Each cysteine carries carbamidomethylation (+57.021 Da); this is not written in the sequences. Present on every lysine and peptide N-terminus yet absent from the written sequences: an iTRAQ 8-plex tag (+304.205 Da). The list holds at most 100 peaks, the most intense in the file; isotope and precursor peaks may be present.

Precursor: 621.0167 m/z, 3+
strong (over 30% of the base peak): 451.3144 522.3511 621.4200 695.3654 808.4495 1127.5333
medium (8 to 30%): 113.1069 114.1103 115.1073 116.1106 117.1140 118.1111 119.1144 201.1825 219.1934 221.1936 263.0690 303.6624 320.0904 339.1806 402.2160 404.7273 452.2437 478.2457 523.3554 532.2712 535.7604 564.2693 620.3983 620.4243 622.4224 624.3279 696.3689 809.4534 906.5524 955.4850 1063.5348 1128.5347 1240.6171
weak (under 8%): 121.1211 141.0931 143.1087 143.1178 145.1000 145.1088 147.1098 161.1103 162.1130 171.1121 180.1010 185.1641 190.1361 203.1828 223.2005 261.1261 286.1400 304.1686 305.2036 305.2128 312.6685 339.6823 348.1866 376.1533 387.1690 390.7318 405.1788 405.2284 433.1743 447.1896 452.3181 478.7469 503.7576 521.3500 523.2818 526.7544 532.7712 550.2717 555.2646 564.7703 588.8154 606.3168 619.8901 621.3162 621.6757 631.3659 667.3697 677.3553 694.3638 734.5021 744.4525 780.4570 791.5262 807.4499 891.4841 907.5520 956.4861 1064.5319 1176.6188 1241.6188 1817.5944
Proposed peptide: M[Oxidation]ATAIM[Oxidation]DGLVAK
Estimated confidence: high
Modified residues: oxidation on M1 and oxidation on M6
Intensity explained: 62%
Bonds covered: 11 of 11
Neutral mass: 1860.028 Da
Order not fixed by the main ion series: none
Assignments: 113.1069 [tag reporter] | 114.1103 [tag reporter] | 115.1073 [tag reporter] | 116.1106 [tag reporter] | 117.1140 [tag reporter] | 118.1111 [tag reporter] | 119.1144 [tag reporter] | 121.1211 [tag reporter] | 143.1178 [GL-CO internal] | 171.1121 [GL internal] | 261.1261 [IM[Oxidation] internal] | 263.0690 [M[Oxidation]D internal] | 286.1400 [DGL internal] | 305.2128 [whole tag] | 320.0904 [M[Oxidation]DG internal] | 376.1533 [IM[Oxidation]D internal] | 433.1743 [IM[Oxidation]DG internal] | 447.1896 [AIM[Oxidation]D internal] | 451.3144 [y1] | 452.2437 [b1] | 452.3181 [y1 isotope] | 522.3511 [y2] | 523.2818 [b2] | 523.3554 [y2 isotope] | 606.3168 [b3-H2O] | 624.3279 [b3] | 631.3659 [b4-CH4SO] | 667.3697 [a4] | 677.3553 [b4-H2O] | 695.3654 [b4] | 696.3689 [b4 isotope] | 734.5021 [y4] | 744.4525 [b5-CH4SO] | 780.4570 [a5] | 791.5262 [y5] | 808.4495 [b5] | 809.4534 [b5 isotope] | 891.4841 [b6-CH4SO] | 906.5524 [y6] | 907.5520 [y6 isotope] | 955.4850 [b6] | 956.4861 [b6 isotope] | 1063.5348 [b8-CH4SO] | 1064.5319 [b8-CH4SO isotope] | 1127.5333 [b8] | 1128.5347 [b8 isotope] | 1176.6188 [b9-CH4SO] | 1240.6171 [b9] | 1241.6188 [b9 isotope]

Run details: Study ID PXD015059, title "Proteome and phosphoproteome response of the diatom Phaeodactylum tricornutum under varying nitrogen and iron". Sample from Phaeodactylum tricornutum. The experiment used LTQ Orbitrap Velos as its mass spectrometer.